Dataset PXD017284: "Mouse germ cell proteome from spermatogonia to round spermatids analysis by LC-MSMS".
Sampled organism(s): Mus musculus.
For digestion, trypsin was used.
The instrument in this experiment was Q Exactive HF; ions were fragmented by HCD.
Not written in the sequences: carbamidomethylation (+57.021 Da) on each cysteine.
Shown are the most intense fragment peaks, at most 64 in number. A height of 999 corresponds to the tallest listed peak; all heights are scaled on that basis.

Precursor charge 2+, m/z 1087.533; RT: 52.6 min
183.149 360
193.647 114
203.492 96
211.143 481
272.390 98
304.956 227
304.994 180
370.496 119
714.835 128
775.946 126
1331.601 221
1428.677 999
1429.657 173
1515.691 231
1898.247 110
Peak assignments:
m/z 1331.601: y13
m/z 714.835: y14 2+ +P
m/z 1515.691: y15 +S
m/z 211.143: b2 +IP
m/z 183.149: a2
Best hit: IPISTFSPPSSAEQNSSATPR
Estimated confidence: low
Runners-up: none found